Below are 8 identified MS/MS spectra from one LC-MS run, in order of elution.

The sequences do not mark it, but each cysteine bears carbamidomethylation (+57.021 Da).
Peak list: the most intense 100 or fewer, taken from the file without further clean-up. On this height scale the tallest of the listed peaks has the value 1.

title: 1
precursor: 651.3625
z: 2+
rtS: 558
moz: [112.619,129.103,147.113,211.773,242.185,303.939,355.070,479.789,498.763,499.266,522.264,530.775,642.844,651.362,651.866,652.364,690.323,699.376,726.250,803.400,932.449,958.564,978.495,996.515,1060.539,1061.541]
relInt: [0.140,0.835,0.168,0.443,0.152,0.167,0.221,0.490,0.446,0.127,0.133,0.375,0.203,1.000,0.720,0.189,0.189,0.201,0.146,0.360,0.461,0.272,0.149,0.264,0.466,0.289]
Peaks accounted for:
* 242.19 = b2
* 522.26 = y9-NH3 2+
* 530.78 = y9 2+
* 642.84 = precursor-NH3 2+
* 651.36 = precursor 2+
* 651.87 = precursor 2+ isotope
* 652.36 = precursor 2+ 2nd isotope
* 690.32 = y6
* 803.40 = y7
* 932.45 = y8
* 1060.54 = y9
* 1061.54 = y9 isotope
Peptide call: KIKEIQNTGDR
ID confidence: 0.90

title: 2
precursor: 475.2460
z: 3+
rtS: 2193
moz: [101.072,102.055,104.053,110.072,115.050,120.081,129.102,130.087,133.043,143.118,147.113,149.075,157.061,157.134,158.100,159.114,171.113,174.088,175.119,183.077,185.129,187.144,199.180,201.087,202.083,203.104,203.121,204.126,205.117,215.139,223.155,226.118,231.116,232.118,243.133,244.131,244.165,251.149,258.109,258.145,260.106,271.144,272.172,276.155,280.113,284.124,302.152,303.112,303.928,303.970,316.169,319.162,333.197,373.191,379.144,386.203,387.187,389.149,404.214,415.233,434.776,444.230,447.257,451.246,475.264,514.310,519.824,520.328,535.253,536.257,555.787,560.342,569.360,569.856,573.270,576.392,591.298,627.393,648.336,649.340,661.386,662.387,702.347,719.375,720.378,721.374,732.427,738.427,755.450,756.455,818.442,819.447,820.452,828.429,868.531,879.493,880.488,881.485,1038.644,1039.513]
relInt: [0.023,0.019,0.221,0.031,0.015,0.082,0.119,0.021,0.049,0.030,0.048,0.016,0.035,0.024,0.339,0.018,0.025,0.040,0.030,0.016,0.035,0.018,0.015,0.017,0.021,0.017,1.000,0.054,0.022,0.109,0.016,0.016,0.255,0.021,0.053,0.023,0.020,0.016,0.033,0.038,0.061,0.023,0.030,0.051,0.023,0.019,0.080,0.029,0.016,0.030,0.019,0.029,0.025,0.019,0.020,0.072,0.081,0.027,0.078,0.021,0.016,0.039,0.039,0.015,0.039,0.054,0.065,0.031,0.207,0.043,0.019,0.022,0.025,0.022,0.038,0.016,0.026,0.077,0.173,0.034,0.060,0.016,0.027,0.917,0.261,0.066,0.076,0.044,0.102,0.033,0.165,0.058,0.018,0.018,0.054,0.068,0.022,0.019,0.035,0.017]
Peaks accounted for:
* 102.06 = immonium E
* 120.08 = immonium F
* 129.10 = y1-H2O
* 130.09 = y1-NH3
* 133.04 = immonium C(cam)
* 147.11 = y1
* 215.14 = a2
* 243.13 = b2
* 319.16 = y3
* 447.26 = y4
* 555.79 = y10 2+
* 560.34 = y5
* 591.30 = y11 2+
* 661.39 = y6
* 662.39 = y6 isotope
* 732.43 = y7
* 879.49 = y8
* 1039.51 = y9
Peptide call: IEAACFATIKDGK
ID confidence: 0.90
Probably co-isolated: MVALMQEK (2+, m/z 475.25): b2 231.12, y2 276.16, b3 302.15, y3 404.21, y4 535.25, y5 648.34, y6 719.38, y7 818.44

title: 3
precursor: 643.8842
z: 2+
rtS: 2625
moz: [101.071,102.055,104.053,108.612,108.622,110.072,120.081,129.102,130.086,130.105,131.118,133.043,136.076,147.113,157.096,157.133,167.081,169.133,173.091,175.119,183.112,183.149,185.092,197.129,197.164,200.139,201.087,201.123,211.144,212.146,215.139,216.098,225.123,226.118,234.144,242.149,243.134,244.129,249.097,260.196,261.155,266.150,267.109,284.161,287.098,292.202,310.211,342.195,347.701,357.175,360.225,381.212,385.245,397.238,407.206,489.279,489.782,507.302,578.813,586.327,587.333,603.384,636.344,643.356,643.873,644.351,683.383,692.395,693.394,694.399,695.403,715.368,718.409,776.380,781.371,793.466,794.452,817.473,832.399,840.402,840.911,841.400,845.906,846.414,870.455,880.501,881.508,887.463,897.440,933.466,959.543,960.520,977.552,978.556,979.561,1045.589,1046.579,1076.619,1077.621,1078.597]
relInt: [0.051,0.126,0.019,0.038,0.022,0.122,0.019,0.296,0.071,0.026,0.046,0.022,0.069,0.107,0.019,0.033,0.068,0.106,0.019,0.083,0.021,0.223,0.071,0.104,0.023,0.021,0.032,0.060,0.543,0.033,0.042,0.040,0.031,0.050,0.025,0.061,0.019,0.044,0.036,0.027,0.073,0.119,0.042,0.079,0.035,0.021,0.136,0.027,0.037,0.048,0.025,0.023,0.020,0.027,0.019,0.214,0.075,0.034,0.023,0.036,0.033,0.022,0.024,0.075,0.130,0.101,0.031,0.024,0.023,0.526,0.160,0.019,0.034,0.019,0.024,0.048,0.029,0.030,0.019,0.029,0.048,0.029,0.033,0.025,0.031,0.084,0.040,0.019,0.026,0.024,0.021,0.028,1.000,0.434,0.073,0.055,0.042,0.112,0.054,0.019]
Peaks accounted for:
* 110.07 = immonium H
* 157.10 = int PS-CO
* 167.08 = int PS-H2O
* 169.13 = int PV-CO
* 173.09 = int AT
* 175.12 = y1
* 183.15 = a2
* 185.09 = int PS
* 197.13 = int PV
* 211.14 = b2
* 212.15 = b2 isotope
* 215.14 = int TI
* 266.15 = int VPS-H2O
* 284.16 = int VPS
* 292.20 = b3-H2O
* 310.21 = b3
* 347.70 = y6 2+
* 381.21 = int PVPS
* 397.24 = y7 2+
* 489.28 = y9 2+
* 489.78 = y9 2+ isotope
* 694.40 = y6
* 695.40 = y6 isotope
* 793.47 = y7
* 880.50 = y8
* 881.51 = y8 isotope
* 959.54 = y9-H2O
* 960.52 = y9-NH3
* 977.55 = y9
* 978.56 = y9 isotope
* 979.56 = y9 2nd isotope
* 1076.62 = y10
* 1077.62 = y10 isotope
Peptide call: LPVPSVPATIHR
ID confidence: 0.99

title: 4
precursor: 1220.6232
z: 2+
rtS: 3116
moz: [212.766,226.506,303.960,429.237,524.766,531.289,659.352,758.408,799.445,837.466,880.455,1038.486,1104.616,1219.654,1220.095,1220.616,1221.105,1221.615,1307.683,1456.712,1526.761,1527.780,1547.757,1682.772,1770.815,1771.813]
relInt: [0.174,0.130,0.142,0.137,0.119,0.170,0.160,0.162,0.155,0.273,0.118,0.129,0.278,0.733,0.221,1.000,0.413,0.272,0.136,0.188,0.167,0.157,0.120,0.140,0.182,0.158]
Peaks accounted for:
* 531.29 = y5
* 659.35 = y6
* 758.41 = y7
* 799.45 = b7
* 1220.62 = precursor 2+
* 1526.76 = y14
* 1770.82 = y16
* 1771.81 = y16 isotope
Peptide call: ILSVEKEDAGTYTFQVQNNVGK
ID confidence: 0.90

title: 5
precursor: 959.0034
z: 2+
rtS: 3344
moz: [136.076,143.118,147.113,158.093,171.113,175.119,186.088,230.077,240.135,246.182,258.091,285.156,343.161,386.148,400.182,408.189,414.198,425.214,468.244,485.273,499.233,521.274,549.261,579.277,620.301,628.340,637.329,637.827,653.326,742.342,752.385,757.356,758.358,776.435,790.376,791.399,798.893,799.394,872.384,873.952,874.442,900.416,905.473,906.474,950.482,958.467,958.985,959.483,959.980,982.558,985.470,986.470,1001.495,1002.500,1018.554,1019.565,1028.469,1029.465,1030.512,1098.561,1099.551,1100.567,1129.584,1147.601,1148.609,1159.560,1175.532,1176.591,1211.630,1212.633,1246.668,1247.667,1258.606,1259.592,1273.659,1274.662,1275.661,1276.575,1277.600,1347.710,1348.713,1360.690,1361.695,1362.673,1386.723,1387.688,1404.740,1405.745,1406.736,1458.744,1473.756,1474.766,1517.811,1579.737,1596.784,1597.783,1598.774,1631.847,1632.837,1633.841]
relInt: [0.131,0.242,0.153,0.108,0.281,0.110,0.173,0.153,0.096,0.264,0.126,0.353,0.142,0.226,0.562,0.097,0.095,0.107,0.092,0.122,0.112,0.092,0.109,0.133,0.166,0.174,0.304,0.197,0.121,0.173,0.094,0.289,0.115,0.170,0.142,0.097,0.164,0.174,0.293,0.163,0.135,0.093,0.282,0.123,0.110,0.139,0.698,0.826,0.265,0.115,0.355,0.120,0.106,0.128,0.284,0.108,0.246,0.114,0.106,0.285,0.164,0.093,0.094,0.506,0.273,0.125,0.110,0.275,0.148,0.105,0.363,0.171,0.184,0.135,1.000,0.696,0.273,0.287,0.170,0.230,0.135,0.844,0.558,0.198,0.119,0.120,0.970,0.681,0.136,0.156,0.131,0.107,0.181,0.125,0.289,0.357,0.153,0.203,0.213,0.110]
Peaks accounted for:
* 143.12 = a2
* 147.11 = y1
* 171.11 = b2
* 246.18 = y2
* 285.16 = b3
* 343.16 = int NDL
* 400.18 = b4
* 653.33 = b7-H2O
* 752.39 = b8-H2O
* 776.44 = y6
* 873.95 = y15 2+
* 905.47 = y7
* 906.47 = y7 isotope
* 950.48 = precursor-NH3 2+
* 1018.55 = y8
* 1019.57 = y8 isotope
* 1129.58 = y9-H2O
* 1147.60 = y9
* 1148.61 = y9 isotope
* 1246.67 = y10
* 1247.67 = y10 isotope
* 1347.71 = y11
* 1348.71 = y11 isotope
* 1386.72 = y12-H2O
* 1404.74 = y12
* 1405.75 = y12 isotope
* 1406.74 = y12 2nd isotope
* 1517.81 = y13
Peptide call: AVNDLGTVEIECKLEVK
ID confidence: 0.99
Probably co-isolated: KYESAYGTQFTPCQLLLDHANNSSK (3+, m/z 958.12): y5 549.26, b5 579.28, y6 620.30, b6 742.34, y7 757.36, y8 872.38, y9 985.47, b9 1028.47, b10 1175.53, y11 1211.63, b11 1276.58, y14 1596.78

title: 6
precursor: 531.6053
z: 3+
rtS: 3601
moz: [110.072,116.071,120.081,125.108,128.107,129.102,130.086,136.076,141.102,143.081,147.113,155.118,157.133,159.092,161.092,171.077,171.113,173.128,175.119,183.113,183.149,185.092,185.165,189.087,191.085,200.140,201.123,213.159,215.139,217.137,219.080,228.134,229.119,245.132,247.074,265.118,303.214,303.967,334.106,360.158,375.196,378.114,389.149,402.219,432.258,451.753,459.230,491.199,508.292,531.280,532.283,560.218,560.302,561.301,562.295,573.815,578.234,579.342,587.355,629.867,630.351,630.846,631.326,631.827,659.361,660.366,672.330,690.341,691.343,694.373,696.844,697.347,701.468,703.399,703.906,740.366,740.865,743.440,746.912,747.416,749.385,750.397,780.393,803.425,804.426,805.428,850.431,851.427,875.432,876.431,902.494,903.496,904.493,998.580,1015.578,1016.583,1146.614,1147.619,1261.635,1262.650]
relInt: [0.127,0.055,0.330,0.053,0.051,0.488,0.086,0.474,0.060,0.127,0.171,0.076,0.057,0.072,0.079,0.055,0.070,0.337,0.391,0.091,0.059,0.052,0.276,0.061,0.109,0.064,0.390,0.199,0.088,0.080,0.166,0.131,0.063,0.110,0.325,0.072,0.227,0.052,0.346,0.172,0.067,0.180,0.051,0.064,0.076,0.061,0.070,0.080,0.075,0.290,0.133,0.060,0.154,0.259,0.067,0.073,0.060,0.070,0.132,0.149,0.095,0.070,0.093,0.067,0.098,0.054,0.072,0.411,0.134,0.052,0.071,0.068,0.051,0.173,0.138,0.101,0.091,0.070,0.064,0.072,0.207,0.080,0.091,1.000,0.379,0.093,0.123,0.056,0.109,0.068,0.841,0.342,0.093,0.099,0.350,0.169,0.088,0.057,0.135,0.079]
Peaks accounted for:
* 173.13 = a2
* 175.12 = y1
* 183.11 = b2-H2O
* 185.17 = int LV-CO
* 191.09 = int SM-CO
* 201.12 = b2
* 213.16 = int LV
* 217.14 = int ML-CO
* 219.08 = int SM
* 245.13 = int ML
* 247.07 = int MD
* 303.21 = y2
* 334.11 = int SMD
* 360.16 = int DML
* 378.11 = int MDM
* 402.22 = y6 2+
* 432.26 = y3
* 451.75 = y7 2+
* 459.23 = int DMLV
* 491.20 = int MDML
* 508.29 = y8 2+
* 560.22 = b5-H2O
* 561.30 = y4
* 573.82 = y9 2+
* 578.23 = b5
* 631.33 = y10 2+
* 631.83 = y10 2+ isotope
* 672.33 = y5-H2O
* 690.34 = y5
* 691.34 = y5 isotope
* 696.84 = y11 2+
* 697.35 = y11 2+ isotope
* 740.37 = y12 2+
* 740.87 = y12 2+ isotope
* 803.43 = y6
* 804.43 = y6 isotope
* 805.43 = y6 2nd isotope
* 902.49 = y7
* 903.50 = y7 isotope
* 904.49 = y7 2nd isotope
* 1015.58 = y8
* 1016.58 = y8 isotope
* 1146.61 = y9
* 1147.62 = y9 isotope
* 1261.64 = y10
Peptide call: LSMDMLVLEEEKR
ID confidence: 0.99

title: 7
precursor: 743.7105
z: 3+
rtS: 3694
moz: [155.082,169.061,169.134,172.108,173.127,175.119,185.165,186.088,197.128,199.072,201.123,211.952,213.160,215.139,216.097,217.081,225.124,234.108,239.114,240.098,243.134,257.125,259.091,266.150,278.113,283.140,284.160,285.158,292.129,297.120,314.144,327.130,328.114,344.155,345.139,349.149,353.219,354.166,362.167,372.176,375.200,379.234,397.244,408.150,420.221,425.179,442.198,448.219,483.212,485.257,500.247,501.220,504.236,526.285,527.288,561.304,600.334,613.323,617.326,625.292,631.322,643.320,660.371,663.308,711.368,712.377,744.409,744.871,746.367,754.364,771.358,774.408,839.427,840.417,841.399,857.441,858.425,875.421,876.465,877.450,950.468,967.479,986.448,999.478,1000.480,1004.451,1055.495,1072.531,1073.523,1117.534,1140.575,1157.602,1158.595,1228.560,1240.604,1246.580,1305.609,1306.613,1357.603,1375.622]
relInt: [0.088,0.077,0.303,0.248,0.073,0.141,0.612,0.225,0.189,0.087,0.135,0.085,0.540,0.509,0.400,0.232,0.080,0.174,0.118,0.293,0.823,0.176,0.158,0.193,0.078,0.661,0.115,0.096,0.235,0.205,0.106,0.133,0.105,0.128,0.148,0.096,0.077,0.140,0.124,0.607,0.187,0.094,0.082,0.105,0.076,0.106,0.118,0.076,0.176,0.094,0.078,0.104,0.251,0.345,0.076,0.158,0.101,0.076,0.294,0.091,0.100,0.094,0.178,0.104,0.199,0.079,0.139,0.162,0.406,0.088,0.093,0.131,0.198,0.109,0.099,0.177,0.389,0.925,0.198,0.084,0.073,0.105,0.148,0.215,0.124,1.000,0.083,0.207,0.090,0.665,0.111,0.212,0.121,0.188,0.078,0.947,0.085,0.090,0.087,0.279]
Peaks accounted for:
* 185.17 = a2
* 213.16 = b2
* 216.10 = y2-H2O
* 217.08 = y2-NH3
* 234.11 = y2
* 266.15 = int PVS-H2O
* 283.14 = int PGQ
* 284.16 = int PVS
* 285.16 = int QGV
* 314.14 = int GQQ
* 344.16 = y3-H2O
* 345.14 = y3-NH3
* 349.15 = int YQG
* 362.17 = y3
* 397.24 = int PVSL
* 448.22 = int YQGV
* 526.29 = int PVSLE
* 527.29 = int PVSLE isotope
* 561.30 = b5
* 660.37 = b6
* 771.36 = y7-H2O
* 774.41 = b7
* 857.44 = b8-H2O
* 858.43 = b8-NH3
* 1055.50 = y10-NH3
* 1072.53 = y10
* 1140.58 = b11-NH3
* 1157.60 = b11
Peptide call: VIYQGVNTPGQPVSLEGQQQS
ID confidence: 0.90

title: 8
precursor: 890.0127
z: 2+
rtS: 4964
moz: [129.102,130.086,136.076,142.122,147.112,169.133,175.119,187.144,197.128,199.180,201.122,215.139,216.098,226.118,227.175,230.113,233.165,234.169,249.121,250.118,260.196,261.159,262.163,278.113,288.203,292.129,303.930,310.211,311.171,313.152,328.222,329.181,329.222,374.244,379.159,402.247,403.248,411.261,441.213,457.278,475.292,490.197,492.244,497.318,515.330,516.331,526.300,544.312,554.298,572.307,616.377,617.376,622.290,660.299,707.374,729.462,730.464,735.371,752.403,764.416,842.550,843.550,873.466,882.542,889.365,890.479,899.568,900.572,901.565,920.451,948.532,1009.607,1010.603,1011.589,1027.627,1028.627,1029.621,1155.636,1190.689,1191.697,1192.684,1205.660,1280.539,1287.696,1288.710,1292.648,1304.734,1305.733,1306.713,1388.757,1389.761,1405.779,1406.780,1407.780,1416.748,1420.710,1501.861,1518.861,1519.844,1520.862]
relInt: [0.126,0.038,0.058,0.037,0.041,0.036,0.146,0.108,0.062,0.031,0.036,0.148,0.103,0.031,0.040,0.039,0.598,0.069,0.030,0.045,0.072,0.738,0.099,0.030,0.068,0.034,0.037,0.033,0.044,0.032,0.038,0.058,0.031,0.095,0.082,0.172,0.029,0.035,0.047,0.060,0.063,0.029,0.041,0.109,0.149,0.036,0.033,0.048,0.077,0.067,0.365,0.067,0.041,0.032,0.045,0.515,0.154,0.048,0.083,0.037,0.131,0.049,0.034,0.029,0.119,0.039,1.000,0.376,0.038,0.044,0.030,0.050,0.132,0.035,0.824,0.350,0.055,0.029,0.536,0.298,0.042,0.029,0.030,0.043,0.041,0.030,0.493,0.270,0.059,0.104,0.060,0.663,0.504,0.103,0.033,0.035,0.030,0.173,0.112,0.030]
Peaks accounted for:
* 136.08 = immonium Y
* 175.12 = y1
* 187.14 = int IT-CO
* 197.13 = int IT-H2O
* 199.18 = int LI-CO
* 215.14 = int IT
* 216.10 = int TN
* 227.18 = int LI
* 233.17 = a2
* 234.17 = a2 isotope
* 250.12 = int NY-CO
* 261.16 = b2
* 262.16 = b2 isotope
* 278.11 = int NY
* 288.20 = y2
* 292.13 = int YQ
* 310.21 = int LIT-H2O
* 311.17 = int ITN-H2O
* 328.22 = int LIT
* 329.18 = int ITN
* 374.24 = b3
* 379.16 = int TNY
* 402.25 = y3
* 403.25 = y3 isotope
* 457.28 = b4-H2O
* 475.29 = b4
* 492.24 = int ITNY
* 497.32 = y4-H2O
* 515.33 = y4
* 516.33 = y4 isotope
* 572.31 = b5-NH3
* 616.38 = y5
* 617.38 = y5 isotope
* 729.46 = y6
* 730.46 = y6 isotope
* 735.37 = b6-NH3
* 752.40 = b6
* 842.55 = y7
* 843.55 = y7 isotope
* 882.54 = y8-NH3
* 899.57 = y8
* 900.57 = y8 isotope
* 920.45 = b8-NH3
* 1009.61 = y9-H2O
* 1010.60 = y9-NH3
* 1027.63 = y9
* 1028.63 = y9 isotope
* 1190.69 = y10
* 1191.70 = y10 isotope
* 1287.70 = y11-NH3
* 1288.71 = y11-NH3 isotope
* 1304.73 = y11
* 1305.73 = y11 isotope
* 1388.76 = y12-NH3
* 1389.76 = y12-NH3 isotope
* 1405.78 = y12
* 1406.78 = y12 isotope
* 1407.78 = y12 2nd isotope
* 1518.86 = y13
Peptide call: FLITNYQGILTLNIR
ID confidence: 0.99

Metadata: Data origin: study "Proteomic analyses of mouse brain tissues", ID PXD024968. Species of origin: Mus musculus. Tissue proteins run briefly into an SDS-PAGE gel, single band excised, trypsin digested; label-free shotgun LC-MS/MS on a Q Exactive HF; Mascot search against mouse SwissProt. The digesting enzyme was trypsin. MS2 spectra: HCD, acquired on Q Exactive HF.